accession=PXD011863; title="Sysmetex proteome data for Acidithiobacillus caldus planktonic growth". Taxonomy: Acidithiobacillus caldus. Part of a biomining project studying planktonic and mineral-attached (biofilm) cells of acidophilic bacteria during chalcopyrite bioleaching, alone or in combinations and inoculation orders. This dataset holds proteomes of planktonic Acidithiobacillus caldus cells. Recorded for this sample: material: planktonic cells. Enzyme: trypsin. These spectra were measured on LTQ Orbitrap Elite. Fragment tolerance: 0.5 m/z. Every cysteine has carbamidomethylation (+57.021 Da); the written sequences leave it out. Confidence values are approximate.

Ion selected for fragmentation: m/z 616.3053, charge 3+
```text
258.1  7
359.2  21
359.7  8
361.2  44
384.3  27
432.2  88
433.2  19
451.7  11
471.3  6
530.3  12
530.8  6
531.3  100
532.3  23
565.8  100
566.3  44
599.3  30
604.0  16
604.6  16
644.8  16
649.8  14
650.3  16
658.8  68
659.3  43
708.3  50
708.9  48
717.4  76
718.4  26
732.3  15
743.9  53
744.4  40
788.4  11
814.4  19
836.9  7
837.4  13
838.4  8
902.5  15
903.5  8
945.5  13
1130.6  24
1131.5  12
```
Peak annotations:
- 359.2: y5²⁺
- 361.2: y2
- 384.3: b3
- 432.2: y3
- 433.2: y3 iso1
- 451.7: y7²⁺
- 471.3: b4
- 530.3: b10²⁺
- 531.3: y4
- 532.3: y4 iso1
- 565.8: b11²⁺
- 649.8: b12-H2O²⁺
- 658.8: b12²⁺
- 708.3: b13²⁺
- 717.4: y5
- 718.4: y5 iso1
- 732.3: y13²⁺
- 743.9: b14²⁺
- 788.4: y6
- 814.4: b8
- 837.4: b15²⁺
- 902.5: y7
- 903.5: y7 iso1
- 945.5: b9
- 1130.6: b11
- 1131.5: b11 iso1
Top candidate: (carb)-KIVSDGNGMNAWVAWR, probability 80%; else K(carb)IVSDGNGMNAWVAWR, probability 5%
Species: Gallus gallus